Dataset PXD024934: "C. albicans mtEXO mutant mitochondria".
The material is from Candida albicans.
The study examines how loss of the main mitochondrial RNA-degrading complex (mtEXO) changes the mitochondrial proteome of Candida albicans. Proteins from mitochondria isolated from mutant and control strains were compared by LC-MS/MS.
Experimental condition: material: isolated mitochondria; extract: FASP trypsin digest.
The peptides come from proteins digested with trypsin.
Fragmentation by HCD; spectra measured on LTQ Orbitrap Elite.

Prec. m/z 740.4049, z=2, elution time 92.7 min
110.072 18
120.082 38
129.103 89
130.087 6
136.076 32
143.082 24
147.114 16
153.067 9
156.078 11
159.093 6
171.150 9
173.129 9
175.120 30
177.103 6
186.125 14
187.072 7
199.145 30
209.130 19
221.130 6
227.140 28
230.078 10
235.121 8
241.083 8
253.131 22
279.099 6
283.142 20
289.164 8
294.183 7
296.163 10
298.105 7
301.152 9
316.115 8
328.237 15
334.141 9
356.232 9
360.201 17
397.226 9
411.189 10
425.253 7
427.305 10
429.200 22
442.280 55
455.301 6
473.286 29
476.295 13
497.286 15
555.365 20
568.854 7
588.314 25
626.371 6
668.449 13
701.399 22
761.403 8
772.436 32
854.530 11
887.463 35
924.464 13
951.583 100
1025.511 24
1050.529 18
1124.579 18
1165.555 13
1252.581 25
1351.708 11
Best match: KGGIVTYFGDIGPR - 99%
Mods: none | Matched intensity: 27% | Protein match: ATP-binding cassette transporter (SNQ2, A0A1D8PQ95) | Residues whose order the peaks leave open: G3-I4, F8-D10, I11-P13
Explained peaks: 175.120 [y(1)] | 442.280 [y(4)] | 761.403 [y(7)] | 924.464 [y(8)] | 1025.511 [y(9)] | 1124.579 [y(10)] | 1351.708 [y(13)] | 186.125 [b(2)] | 356.232 [b(4)] | 455.301 [b(5)] | 425.253 [y(4)-NH3] | 701.399 [b(7)-H2O] | 328.237 [a(4)] | 427.305 [a(5)] | 120.082 [imm. F] | 136.076 [imm. Y]